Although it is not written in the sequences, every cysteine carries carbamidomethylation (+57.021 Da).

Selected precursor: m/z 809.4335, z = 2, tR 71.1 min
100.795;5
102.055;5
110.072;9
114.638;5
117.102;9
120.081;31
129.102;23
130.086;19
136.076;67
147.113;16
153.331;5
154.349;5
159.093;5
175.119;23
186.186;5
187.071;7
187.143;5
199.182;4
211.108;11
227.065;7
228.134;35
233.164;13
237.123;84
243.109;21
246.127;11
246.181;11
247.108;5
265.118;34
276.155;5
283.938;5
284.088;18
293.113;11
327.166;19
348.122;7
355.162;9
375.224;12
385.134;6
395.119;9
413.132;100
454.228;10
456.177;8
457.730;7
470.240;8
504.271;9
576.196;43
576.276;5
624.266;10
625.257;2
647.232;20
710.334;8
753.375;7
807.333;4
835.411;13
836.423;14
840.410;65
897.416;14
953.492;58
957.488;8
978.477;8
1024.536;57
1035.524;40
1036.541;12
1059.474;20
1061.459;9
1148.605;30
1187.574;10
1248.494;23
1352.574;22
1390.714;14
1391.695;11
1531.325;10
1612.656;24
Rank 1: VQNQLSLSMLEVEK
Assignment confidence: good
Runners-up: none
Calculated mass: 1616.8444 Da; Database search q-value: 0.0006; Protein: Lethal (2) 41Ab, isoform A (l(2)41Ab, A0A0B7P7M6); Location: 420-433; Protein's organism: Drosophila melanogaster; Observed mass: 1616.852 Da
Interpreted peaks: 147.11 = y1; 276.16 = y2; 375.22 = y3; 504.27 = y4; 835.41 = y7; 1035.52 = y9; 1148.61 = y10; 1390.71 = y12; 228.13 = b2; 470.24 = b4; 129.10 = y1-H2O; 130.09 = y1-NH3; 211.11 = b2-NH3; 102.06 = immonium E

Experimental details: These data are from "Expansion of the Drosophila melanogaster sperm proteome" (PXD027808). The origin of the sample is Drosophila melanogaster. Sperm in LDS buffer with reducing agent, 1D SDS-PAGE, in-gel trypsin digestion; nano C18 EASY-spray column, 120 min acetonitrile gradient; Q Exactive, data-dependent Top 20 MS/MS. Sample conditions: strain: w1118; material: sperm from seminal vesicles; time: 7 days old; medium: cornmeal medium. Digestion enzyme: trypsin. The peptides were measured on Q Exactive.